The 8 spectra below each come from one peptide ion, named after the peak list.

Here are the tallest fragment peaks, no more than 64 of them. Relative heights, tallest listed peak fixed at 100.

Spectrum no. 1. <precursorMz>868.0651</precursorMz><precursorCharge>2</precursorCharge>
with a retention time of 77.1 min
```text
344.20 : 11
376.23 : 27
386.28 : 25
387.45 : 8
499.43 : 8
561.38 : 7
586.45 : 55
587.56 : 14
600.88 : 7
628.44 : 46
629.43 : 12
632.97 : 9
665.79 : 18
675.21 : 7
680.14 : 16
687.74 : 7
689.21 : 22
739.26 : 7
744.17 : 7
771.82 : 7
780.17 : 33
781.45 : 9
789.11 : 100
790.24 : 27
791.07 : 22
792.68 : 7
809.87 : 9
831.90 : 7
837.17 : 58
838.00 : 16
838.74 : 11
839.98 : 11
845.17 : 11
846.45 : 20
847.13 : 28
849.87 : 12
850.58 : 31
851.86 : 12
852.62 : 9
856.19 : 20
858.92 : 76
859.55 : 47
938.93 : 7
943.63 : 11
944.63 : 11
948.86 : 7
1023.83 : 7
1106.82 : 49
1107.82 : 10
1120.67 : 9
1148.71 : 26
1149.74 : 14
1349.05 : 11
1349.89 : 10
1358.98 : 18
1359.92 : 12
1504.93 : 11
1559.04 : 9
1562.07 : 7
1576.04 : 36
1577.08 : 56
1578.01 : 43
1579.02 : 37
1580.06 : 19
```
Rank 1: [TMT6plex]-RLEYK[TMT6plex]PIK[TMT6plex] picked at isotope +1 (prob. 0.98)
Explained intensity: 37% | Organism: Homo sapiens | Measured neutral mass: 1734.116 Da (M+1 peak)
Fragment ions:
```text
344.20 : 11 = unassigned
376.23 : 27 = y1
386.28 : 25 = b1
387.45 : 8 = b1 isotope
499.43 : 8 = b2
561.38 : 7 = unassigned
586.45 : 55 = y3
587.56 : 14 = y3 isotope
600.88 : 7 = unassigned
628.44 : 46 = b3
629.43 : 12 = b3 isotope
632.97 : 9 = unassigned
665.79 : 18 = unassigned
675.21 : 7 = y7++
680.14 : 16 = b7++
687.74 : 7 = unassigned
689.21 : 22 = unassigned
739.26 : 7 = unassigned
744.17 : 7 = unassigned
771.82 : 7 = unassigned
780.17 : 33 = unassigned
781.45 : 9 = unassigned
789.11 : 100 = unassigned
790.24 : 27 = unassigned
791.07 : 22 = unassigned
792.68 : 7 = unassigned
809.87 : 9 = unassigned
831.90 : 7 = unassigned
837.17 : 58 = unassigned
838.00 : 16 = unassigned
838.74 : 11 = unassigned
839.98 : 11 = unassigned
845.17 : 11 = unassigned
846.45 : 20 = unassigned
847.13 : 28 = unassigned
849.87 : 12 = unassigned
850.58 : 31 = unassigned
851.86 : 12 = unassigned
852.62 : 9 = unassigned
856.19 : 20 = unassigned
858.92 : 76 = precursor-H2O++
859.55 : 47 = precursor-NH3++
938.93 : 7 = unassigned
943.63 : 11 = y4
944.63 : 11 = unassigned
948.86 : 7 = unassigned
1023.83 : 7 = unassigned
1106.82 : 49 = y5
1107.82 : 10 = y5 isotope
1120.67 : 9 = unassigned
1148.71 : 26 = b5
1149.74 : 14 = b5 isotope
1349.05 : 11 = unassigned
1349.89 : 10 = unassigned
1358.98 : 18 = b7
1359.92 : 12 = b7 isotope
1504.93 : 11 = unassigned
1559.04 : 9 = unassigned
1562.07 : 7 = unassigned
1576.04 : 36 = unassigned
1577.08 : 56 = unassigned
1578.01 : 43 = unassigned
1579.02 : 37 = unassigned
1580.06 : 19 = unassigned
```

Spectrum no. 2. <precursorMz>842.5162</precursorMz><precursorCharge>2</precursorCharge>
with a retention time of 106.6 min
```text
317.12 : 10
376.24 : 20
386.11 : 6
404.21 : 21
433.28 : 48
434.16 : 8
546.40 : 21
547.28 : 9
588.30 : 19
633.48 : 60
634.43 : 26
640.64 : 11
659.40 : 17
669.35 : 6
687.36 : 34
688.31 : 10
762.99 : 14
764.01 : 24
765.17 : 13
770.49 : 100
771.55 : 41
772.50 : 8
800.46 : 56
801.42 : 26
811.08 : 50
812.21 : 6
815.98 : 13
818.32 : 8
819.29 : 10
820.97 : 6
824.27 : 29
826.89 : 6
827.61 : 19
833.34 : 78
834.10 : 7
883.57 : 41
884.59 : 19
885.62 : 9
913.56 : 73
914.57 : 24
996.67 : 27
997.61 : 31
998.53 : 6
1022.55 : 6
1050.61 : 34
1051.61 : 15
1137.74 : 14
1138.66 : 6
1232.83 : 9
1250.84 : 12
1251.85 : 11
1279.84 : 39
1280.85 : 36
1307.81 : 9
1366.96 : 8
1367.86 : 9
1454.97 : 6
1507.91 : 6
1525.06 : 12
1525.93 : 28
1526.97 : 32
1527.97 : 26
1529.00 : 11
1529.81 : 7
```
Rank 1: [TMT6plex]-SSPSVLIHSLGK[TMT6plex] picked at isotope +1 (prob. 0.99)
Explained intensity: 71% | Organism: Homo sapiens | Measured neutral mass: 1683.018 Da (M+1 peak)
Fragment ions:
```text
317.12 : 10 = b1
376.24 : 20 = y1 or a2
386.11 : 6 = b2-H2O
404.21 : 21 = b2
433.28 : 48 = y2
434.16 : 8 = y2 isotope
546.40 : 21 = y3
547.28 : 9 = y3 isotope
588.30 : 19 = b4
633.48 : 60 = y4
634.43 : 26 = y4 isotope
640.64 : 11 = y10++
659.40 : 17 = a5
669.35 : 6 = b5-H2O
687.36 : 34 = b5
688.31 : 10 = b5 isotope
762.99 : 14 = unassigned
764.01 : 24 = unassigned
765.17 : 13 = unassigned
770.49 : 100 = y5
771.55 : 41 = y5 isotope
772.50 : 8 = unassigned
800.46 : 56 = b6
801.42 : 26 = b6 isotope
811.08 : 50 = unassigned
812.21 : 6 = unassigned
815.98 : 13 = unassigned
818.32 : 8 = unassigned
819.29 : 10 = unassigned
820.97 : 6 = unassigned
824.27 : 29 = unassigned
826.89 : 6 = unassigned
827.61 : 19 = unassigned
833.34 : 78 = precursor-H2O++
834.10 : 7 = unassigned
883.57 : 41 = y6
884.59 : 19 = y6 isotope
885.62 : 9 = unassigned
913.56 : 73 = b7
914.57 : 24 = b7 isotope
996.67 : 27 = y7
997.61 : 31 = unassigned
998.53 : 6 = unassigned
1022.55 : 6 = a8
1050.61 : 34 = b8
1051.61 : 15 = b8 isotope
1137.74 : 14 = b9
1138.66 : 6 = b9 isotope
1232.83 : 9 = unassigned
1250.84 : 12 = b10
1251.85 : 11 = b10 isotope
1279.84 : 39 = y10
1280.85 : 36 = y10 isotope
1307.81 : 9 = b11
1366.96 : 8 = y11
1367.86 : 9 = unassigned
1454.97 : 6 = unassigned
1507.91 : 6 = unassigned
1525.06 : 12 = unassigned
1525.93 : 28 = unassigned
1526.97 : 32 = unassigned
1527.97 : 26 = unassigned
1529.00 : 11 = unassigned
1529.81 : 7 = unassigned
```

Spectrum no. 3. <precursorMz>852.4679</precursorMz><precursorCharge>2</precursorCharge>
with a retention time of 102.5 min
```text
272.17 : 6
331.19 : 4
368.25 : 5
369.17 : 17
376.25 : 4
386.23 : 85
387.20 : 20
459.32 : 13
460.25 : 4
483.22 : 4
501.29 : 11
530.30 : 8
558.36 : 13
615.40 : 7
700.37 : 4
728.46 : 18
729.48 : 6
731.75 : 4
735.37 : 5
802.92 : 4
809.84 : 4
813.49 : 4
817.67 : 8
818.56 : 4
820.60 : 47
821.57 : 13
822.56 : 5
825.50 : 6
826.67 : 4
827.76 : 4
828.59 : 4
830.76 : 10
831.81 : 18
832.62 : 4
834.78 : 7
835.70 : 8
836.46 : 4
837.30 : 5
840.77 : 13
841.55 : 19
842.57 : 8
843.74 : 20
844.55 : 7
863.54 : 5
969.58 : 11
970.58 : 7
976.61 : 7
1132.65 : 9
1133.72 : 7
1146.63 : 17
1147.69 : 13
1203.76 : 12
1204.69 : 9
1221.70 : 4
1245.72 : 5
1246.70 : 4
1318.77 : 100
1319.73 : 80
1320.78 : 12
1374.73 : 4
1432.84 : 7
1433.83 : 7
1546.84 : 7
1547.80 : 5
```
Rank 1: [TMT6plex]-TQVGLIQYAN[Deamidated]NPR (prob. 0.99)
Error: +0.4 ppm | Explained intensity: 71% | Organism: Homo sapiens | Measured neutral mass: 1702.921 Da
Fragment ions:
```text
272.17 : 6 = y2
331.19 : 4 = b1
368.25 : 5 = unassigned
369.17 : 17 = y3-NH3
376.25 : 4 = unassigned
386.23 : 85 = y3
387.20 : 20 = y3 isotope
459.32 : 13 = b2
460.25 : 4 = b2 isotope
483.22 : 4 = y4-H2O
501.29 : 11 = y4
530.30 : 8 = a3
558.36 : 13 = b3
615.40 : 7 = b4
700.37 : 4 = unassigned
728.46 : 18 = b5
729.48 : 6 = b5 isotope
731.75 : 4 = unassigned
735.37 : 5 = y6
802.92 : 4 = unassigned
809.84 : 4 = unassigned
813.49 : 4 = unassigned
817.67 : 8 = unassigned
818.56 : 4 = unassigned
820.60 : 47 = unassigned
821.57 : 13 = unassigned
822.56 : 5 = unassigned
825.50 : 6 = unassigned
826.67 : 4 = unassigned
827.76 : 4 = unassigned
828.59 : 4 = unassigned
830.76 : 10 = unassigned
831.81 : 18 = unassigned
832.62 : 4 = unassigned
834.78 : 7 = unassigned
835.70 : 8 = unassigned
836.46 : 4 = unassigned
837.30 : 5 = unassigned
840.77 : 13 = unassigned
841.55 : 19 = b6
842.57 : 8 = b6 isotope
843.74 : 20 = precursor-H2O++
844.55 : 7 = unassigned
863.54 : 5 = y7
969.58 : 11 = b7
970.58 : 7 = b7 isotope
976.61 : 7 = y8
1132.65 : 9 = b8
1133.72 : 7 = b8 isotope
1146.63 : 17 = y10
1147.69 : 13 = y10 isotope
1203.76 : 12 = b9
1204.69 : 9 = b9 isotope
1221.70 : 4 = unassigned
1245.72 : 5 = y11
1246.70 : 4 = y11 isotope
1318.77 : 100 = b10
1319.73 : 80 = b10 isotope
1320.78 : 12 = unassigned
1374.73 : 4 = unassigned
1432.84 : 7 = b11
1433.83 : 7 = b11 isotope
1546.84 : 7 = unassigned
1547.80 : 5 = unassigned
```

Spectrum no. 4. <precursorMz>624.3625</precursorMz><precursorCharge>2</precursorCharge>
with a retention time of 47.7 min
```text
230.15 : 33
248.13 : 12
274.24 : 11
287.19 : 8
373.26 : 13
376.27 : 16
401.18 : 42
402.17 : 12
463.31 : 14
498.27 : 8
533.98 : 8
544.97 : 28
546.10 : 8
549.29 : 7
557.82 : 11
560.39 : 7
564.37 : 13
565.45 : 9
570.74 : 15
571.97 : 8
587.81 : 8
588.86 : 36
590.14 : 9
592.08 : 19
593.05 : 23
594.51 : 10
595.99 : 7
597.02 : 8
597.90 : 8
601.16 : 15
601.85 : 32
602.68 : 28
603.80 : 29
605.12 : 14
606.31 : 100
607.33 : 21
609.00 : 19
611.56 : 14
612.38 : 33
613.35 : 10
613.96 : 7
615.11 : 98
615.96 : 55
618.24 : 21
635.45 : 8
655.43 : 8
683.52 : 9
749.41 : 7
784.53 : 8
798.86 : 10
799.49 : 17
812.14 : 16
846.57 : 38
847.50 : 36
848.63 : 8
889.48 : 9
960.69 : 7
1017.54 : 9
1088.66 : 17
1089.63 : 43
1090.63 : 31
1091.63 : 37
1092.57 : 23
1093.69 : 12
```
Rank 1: [TMT6plex]-GNPNATSK[TMT6plex] picked at isotope +1 (prob. 0.99)
Explained intensity: 28% | Organism: Homo sapiens | Measured neutral mass: 1246.710 Da (M+1 peak)
Fragment ions:
```text
230.15 : 33 = unassigned
248.13 : 12 = unassigned
274.24 : 11 = unassigned
287.19 : 8 = b1
373.26 : 13 = a2
376.27 : 16 = y1
401.18 : 42 = b2
402.17 : 12 = b2 isotope
463.31 : 14 = y2
498.27 : 8 = b3
533.98 : 8 = unassigned
544.97 : 28 = unassigned
546.10 : 8 = unassigned
549.29 : 7 = unassigned
557.82 : 11 = unassigned
560.39 : 7 = unassigned
564.37 : 13 = y3
565.45 : 9 = unassigned
570.74 : 15 = unassigned
571.97 : 8 = unassigned
587.81 : 8 = unassigned
588.86 : 36 = unassigned
590.14 : 9 = unassigned
592.08 : 19 = unassigned
593.05 : 23 = unassigned
594.51 : 10 = unassigned
595.99 : 7 = unassigned
597.02 : 8 = unassigned
597.90 : 8 = unassigned
601.16 : 15 = unassigned
601.85 : 32 = unassigned
602.68 : 28 = unassigned
603.80 : 29 = unassigned
605.12 : 14 = unassigned
606.31 : 100 = unassigned
607.33 : 21 = unassigned
609.00 : 19 = unassigned
611.56 : 14 = unassigned
612.38 : 33 = b4
613.35 : 10 = b4 isotope
613.96 : 7 = unassigned
615.11 : 98 = precursor-H2O++
615.96 : 55 = unassigned
618.24 : 21 = unassigned
635.45 : 8 = y4
655.43 : 8 = a5
683.52 : 9 = b5
749.41 : 7 = y5
784.53 : 8 = b6
798.86 : 10 = unassigned
799.49 : 17 = unassigned
812.14 : 16 = unassigned
846.57 : 38 = y6
847.50 : 36 = unassigned
848.63 : 8 = unassigned
889.48 : 9 = unassigned
960.69 : 7 = y7
1017.54 : 9 = unassigned
1088.66 : 17 = unassigned
1089.63 : 43 = unassigned
1090.63 : 31 = unassigned
1091.63 : 37 = unassigned
1092.57 : 23 = unassigned
1093.69 : 12 = unassigned
```

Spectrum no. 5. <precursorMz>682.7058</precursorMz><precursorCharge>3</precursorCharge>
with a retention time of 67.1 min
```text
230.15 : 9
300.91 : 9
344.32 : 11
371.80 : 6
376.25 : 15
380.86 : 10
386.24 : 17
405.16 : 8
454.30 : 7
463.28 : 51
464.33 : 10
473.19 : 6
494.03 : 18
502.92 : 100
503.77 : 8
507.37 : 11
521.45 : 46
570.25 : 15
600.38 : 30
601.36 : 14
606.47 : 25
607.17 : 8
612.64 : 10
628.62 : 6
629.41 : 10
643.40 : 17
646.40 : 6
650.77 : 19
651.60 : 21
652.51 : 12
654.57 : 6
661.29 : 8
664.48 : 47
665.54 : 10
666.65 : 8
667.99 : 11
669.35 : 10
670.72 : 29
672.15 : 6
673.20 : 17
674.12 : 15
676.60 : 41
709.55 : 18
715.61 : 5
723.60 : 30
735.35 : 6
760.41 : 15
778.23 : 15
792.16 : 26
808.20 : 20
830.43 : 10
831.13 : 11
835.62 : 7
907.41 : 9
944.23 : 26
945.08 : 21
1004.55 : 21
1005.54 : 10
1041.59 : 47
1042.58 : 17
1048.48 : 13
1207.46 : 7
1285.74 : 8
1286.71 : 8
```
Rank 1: [TMT6plex]-RPVVGSSEPFC[Carbamidomethyl]HSK[TMT6plex] picked at isotope +1 (prob. 0.99)
Explained intensity: 60% | Organism: Homo sapiens | Measured neutral mass: 2045.096 Da (M+1 peak)
Fragment ions:
```text
230.15 : 9 = unassigned
300.91 : 9 = y3++
344.32 : 11 = unassigned
371.80 : 6 = unassigned
376.25 : 15 = y1
380.86 : 10 = y4++
386.24 : 17 = b1
405.16 : 8 = unassigned
454.30 : 7 = y5++
463.28 : 51 = y2
464.33 : 10 = y2 isotope
473.19 : 6 = unassigned
494.03 : 18 = unassigned
502.92 : 100 = y6++
503.77 : 8 = unassigned
507.37 : 11 = unassigned
521.45 : 46 = b8++
570.25 : 15 = b9++
600.38 : 30 = y3
601.36 : 14 = y3 isotope
606.47 : 25 = unassigned
607.17 : 8 = unassigned
612.64 : 10 = unassigned
628.62 : 6 = unassigned
629.41 : 10 = unassigned
643.40 : 17 = b10++
646.40 : 6 = unassigned
650.77 : 19 = unassigned
651.60 : 21 = unassigned
652.51 : 12 = unassigned
654.57 : 6 = y9++
661.29 : 8 = unassigned
664.48 : 47 = b4-NH3
665.54 : 10 = b4-NH3 isotope
666.65 : 8 = unassigned
667.99 : 11 = unassigned
669.35 : 10 = unassigned
670.72 : 29 = unassigned
672.15 : 6 = unassigned
673.20 : 17 = unassigned
674.12 : 15 = unassigned
676.60 : 41 = precursor-H2O+++
709.55 : 18 = unassigned
715.61 : 5 = unassigned
723.60 : 30 = b11++ or y11-H2O++
735.35 : 6 = unassigned
760.41 : 15 = y4
778.23 : 15 = unassigned
792.16 : 26 = b12++
808.20 : 20 = unassigned
830.43 : 10 = y13++
831.13 : 11 = unassigned
835.62 : 7 = b13++
907.41 : 9 = y5
944.23 : 26 = unassigned
945.08 : 21 = unassigned
1004.55 : 21 = y6
1005.54 : 10 = y6 isotope
1041.59 : 47 = b8
1042.58 : 17 = b8 isotope
1048.48 : 13 = unassigned
1207.46 : 7 = unassigned
1285.74 : 8 = b10
1286.71 : 8 = b10 isotope
```

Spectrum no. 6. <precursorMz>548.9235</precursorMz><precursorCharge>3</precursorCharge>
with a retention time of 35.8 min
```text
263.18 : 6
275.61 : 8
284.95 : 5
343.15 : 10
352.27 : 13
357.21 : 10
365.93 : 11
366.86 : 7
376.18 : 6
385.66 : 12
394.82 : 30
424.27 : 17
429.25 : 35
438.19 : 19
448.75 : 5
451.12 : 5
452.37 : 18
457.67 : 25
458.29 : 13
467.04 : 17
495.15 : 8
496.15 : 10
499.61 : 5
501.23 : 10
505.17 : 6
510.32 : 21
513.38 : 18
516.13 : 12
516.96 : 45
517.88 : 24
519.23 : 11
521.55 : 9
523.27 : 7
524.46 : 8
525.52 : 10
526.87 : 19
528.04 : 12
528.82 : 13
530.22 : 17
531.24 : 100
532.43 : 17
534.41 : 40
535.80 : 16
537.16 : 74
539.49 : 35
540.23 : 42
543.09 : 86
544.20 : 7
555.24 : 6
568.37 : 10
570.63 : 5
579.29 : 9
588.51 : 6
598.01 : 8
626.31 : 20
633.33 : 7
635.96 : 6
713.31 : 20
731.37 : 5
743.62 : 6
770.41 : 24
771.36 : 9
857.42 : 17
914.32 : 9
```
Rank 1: [TMT6plex]-GHGSYGSGSSSGGYR (prob. 0.99)
Error: -0.3 ppm | Explained intensity: 39% | Organism: Homo sapiens | Measured neutral mass: 1643.749 Da | Peptide ends: one end was not made by the enzyme
Fragment ions:
```text
263.18 : 6 = unassigned
275.61 : 8 = unassigned
284.95 : 5 = unassigned
343.15 : 10 = unassigned
352.27 : 13 = unassigned
357.21 : 10 = y7++
365.93 : 11 = unassigned
366.86 : 7 = unassigned
376.18 : 6 = unassigned
385.66 : 12 = y8++
394.82 : 30 = b6++
424.27 : 17 = b2
429.25 : 35 = y9++
438.19 : 19 = b7++
448.75 : 5 = y10-H2O++
451.12 : 5 = unassigned
452.37 : 18 = y4
457.67 : 25 = y10++ or b8-H2O++
458.29 : 13 = unassigned
467.04 : 17 = b8++
495.15 : 8 = unassigned
496.15 : 10 = unassigned
499.61 : 5 = unassigned
501.23 : 10 = b9-H2O++
505.17 : 6 = unassigned
510.32 : 21 = b9++
513.38 : 18 = unassigned
516.13 : 12 = unassigned
516.96 : 45 = unassigned
517.88 : 24 = unassigned
519.23 : 11 = unassigned
521.55 : 9 = unassigned
523.27 : 7 = unassigned
524.46 : 8 = unassigned
525.52 : 10 = unassigned
526.87 : 19 = unassigned
528.04 : 12 = unassigned
528.82 : 13 = unassigned
530.22 : 17 = unassigned
531.24 : 100 = unassigned
532.43 : 17 = unassigned
534.41 : 40 = unassigned
535.80 : 16 = unassigned
537.16 : 74 = unassigned
539.49 : 35 = y11++
540.23 : 42 = unassigned
543.09 : 86 = precursor-H2O+++
544.20 : 7 = unassigned
555.24 : 6 = unassigned
568.37 : 10 = b4
570.63 : 5 = unassigned
579.29 : 9 = unassigned
588.51 : 6 = unassigned
598.01 : 8 = unassigned
626.31 : 20 = y6
633.33 : 7 = unassigned
635.96 : 6 = unassigned
713.31 : 20 = y7
731.37 : 5 = b5
743.62 : 6 = unassigned
770.41 : 24 = y8 or b6-H2O
771.36 : 9 = unassigned
857.42 : 17 = y9
914.32 : 9 = unassigned
```

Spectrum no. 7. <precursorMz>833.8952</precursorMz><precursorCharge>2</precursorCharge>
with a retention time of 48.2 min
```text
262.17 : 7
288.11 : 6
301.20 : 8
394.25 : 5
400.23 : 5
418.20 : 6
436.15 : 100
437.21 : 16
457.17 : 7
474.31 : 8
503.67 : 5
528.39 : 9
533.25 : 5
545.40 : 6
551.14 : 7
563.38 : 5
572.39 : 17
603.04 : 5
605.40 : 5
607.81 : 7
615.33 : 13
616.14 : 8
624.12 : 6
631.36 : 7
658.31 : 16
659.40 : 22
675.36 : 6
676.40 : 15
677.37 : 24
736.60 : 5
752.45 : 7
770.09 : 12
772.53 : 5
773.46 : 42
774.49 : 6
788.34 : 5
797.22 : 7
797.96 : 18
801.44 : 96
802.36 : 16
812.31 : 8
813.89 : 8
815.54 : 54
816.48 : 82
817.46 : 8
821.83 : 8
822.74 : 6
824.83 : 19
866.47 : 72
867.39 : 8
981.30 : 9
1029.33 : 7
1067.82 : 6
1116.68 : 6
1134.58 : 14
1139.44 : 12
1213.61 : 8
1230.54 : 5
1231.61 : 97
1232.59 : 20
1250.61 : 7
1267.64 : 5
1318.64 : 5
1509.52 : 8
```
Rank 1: [TMT6plex]-AVQGTDGGGGSN[Deamidated]SSSR (prob. 0.99)
Error: +0.1 ppm | Explained intensity: 60% | Organism: Homo sapiens | Measured neutral mass: 1665.776 Da
Fragment ions:
```text
262.17 : 7 = y2
288.11 : 6 = unassigned
301.20 : 8 = b1
394.25 : 5 = unassigned
400.23 : 5 = b2
418.20 : 6 = y4-H2O
436.15 : 100 = y4
437.21 : 16 = y4 isotope
457.17 : 7 = unassigned
474.31 : 8 = unassigned
503.67 : 5 = unassigned
528.39 : 9 = b3
533.25 : 5 = y5-H2O
545.40 : 6 = unassigned
551.14 : 7 = y5
563.38 : 5 = unassigned
572.39 : 17 = unassigned
603.04 : 5 = unassigned
605.40 : 5 = unassigned
607.81 : 7 = unassigned
615.33 : 13 = unassigned
616.14 : 8 = unassigned
624.12 : 6 = unassigned
631.36 : 7 = unassigned
658.31 : 16 = a5
659.40 : 22 = unassigned
675.36 : 6 = unassigned
676.40 : 15 = unassigned
677.37 : 24 = y7-H2O
736.60 : 5 = unassigned
752.45 : 7 = y8
770.09 : 12 = unassigned
772.53 : 5 = unassigned
773.46 : 42 = a6
774.49 : 6 = unassigned
788.34 : 5 = unassigned
797.22 : 7 = unassigned
797.96 : 18 = unassigned
801.44 : 96 = b6
802.36 : 16 = b6 isotope
812.31 : 8 = unassigned
813.89 : 8 = unassigned
815.54 : 54 = unassigned
816.48 : 82 = unassigned
817.46 : 8 = unassigned
821.83 : 8 = unassigned
822.74 : 6 = unassigned
824.83 : 19 = precursor-H2O++
866.47 : 72 = y10
867.39 : 8 = y10 isotope
981.30 : 9 = y11
1029.33 : 7 = unassigned
1067.82 : 6 = unassigned
1116.68 : 6 = b11
1134.58 : 14 = unassigned
1139.44 : 12 = y13
1213.61 : 8 = b12-H2O
1230.54 : 5 = unassigned
1231.61 : 97 = b12
1232.59 : 20 = b12 isotope
1250.61 : 7 = y14-NH3
1267.64 : 5 = y14
1318.64 : 5 = b13
1509.52 : 8 = unassigned
```

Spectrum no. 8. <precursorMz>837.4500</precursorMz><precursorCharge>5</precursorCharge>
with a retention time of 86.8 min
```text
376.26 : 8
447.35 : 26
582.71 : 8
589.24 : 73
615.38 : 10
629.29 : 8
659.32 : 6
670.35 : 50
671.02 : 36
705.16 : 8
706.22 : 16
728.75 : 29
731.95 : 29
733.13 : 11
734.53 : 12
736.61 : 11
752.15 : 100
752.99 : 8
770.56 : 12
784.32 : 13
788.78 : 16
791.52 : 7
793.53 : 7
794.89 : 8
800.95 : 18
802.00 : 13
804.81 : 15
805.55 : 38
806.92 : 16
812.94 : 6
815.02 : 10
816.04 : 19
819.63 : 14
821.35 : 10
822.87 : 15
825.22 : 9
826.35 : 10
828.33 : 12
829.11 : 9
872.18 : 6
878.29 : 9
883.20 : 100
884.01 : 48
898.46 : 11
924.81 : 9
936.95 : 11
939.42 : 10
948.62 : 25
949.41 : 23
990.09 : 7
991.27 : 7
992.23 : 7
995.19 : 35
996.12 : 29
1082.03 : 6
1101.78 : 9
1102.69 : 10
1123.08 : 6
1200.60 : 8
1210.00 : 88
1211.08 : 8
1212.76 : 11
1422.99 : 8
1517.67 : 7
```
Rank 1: [TMT6plex]-EEASTSLPTK[TMT6plex]PTQGASSASEPQEAPPK[TMT6plex]PAEDK[TMT6plex] picked at isotope +1 (prob. 0.85)
Explained intensity: 34% | Organism: Homo sapiens | Measured neutral mass: 4182.214 Da (M+1 peak)
Fragment ions:
```text
376.26 : 8 = y1
447.35 : 26 = unassigned
582.71 : 8 = unassigned
589.24 : 73 = unassigned
615.38 : 10 = unassigned
629.29 : 8 = unassigned
659.32 : 6 = unassigned
670.35 : 50 = y8++
671.02 : 36 = unassigned
705.16 : 8 = unassigned
706.22 : 16 = y9++
728.75 : 29 = unassigned
731.95 : 29 = unassigned
733.13 : 11 = unassigned
734.53 : 12 = unassigned
736.61 : 11 = unassigned
752.15 : 100 = b10++
752.99 : 8 = unassigned
770.56 : 12 = y10++ or y5-H2O
784.32 : 13 = unassigned
788.78 : 16 = unassigned
791.52 : 7 = unassigned
793.53 : 7 = unassigned
794.89 : 8 = unassigned
800.95 : 18 = unassigned
802.00 : 13 = unassigned
804.81 : 15 = unassigned
805.55 : 38 = unassigned
806.92 : 16 = unassigned
812.94 : 6 = unassigned
815.02 : 10 = unassigned
816.04 : 19 = unassigned
819.63 : 14 = unassigned
821.35 : 10 = unassigned
822.87 : 15 = unassigned
825.22 : 9 = unassigned
826.35 : 10 = unassigned
828.33 : 12 = y20+++
829.11 : 9 = unassigned
872.18 : 6 = unassigned
878.29 : 9 = unassigned
883.20 : 100 = y12++
884.01 : 48 = unassigned
898.46 : 11 = unassigned
924.81 : 9 = unassigned
936.95 : 11 = unassigned
939.42 : 10 = unassigned
948.62 : 25 = unassigned
949.41 : 23 = unassigned
990.09 : 7 = unassigned
991.27 : 7 = y14++
992.23 : 7 = unassigned
995.19 : 35 = unassigned
996.12 : 29 = unassigned
1082.03 : 6 = unassigned
1101.78 : 9 = b18++
1102.69 : 10 = unassigned
1123.08 : 6 = unassigned
1200.60 : 8 = b20-H2O++
1210.00 : 88 = b20++
1211.08 : 8 = unassigned
1212.76 : 11 = unassigned
1422.99 : 8 = unassigned
1517.67 : 7 = unassigned
```

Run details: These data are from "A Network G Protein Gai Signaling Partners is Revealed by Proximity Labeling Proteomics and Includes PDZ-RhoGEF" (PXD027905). Organism(s): Homo sapiens. The study used BioID2 proximity labeling in intact cells to find proteins that selectively interact with the GTP-bound (active) form of Gαi1. Biotinylated proteins from cells expressing BioID2-tagged Gαi1 constructs, including a constitutively active mutant, were compared by TMT 10-plex quantitative proteomics. All conditions are multiplexed in one pooled, fractionated sample. Protease: trypsin. Instrument = Orbitrap Fusion; fragmentation = CID. Low-resolution MS/MS; allow 0.5 m/z on fragment masses.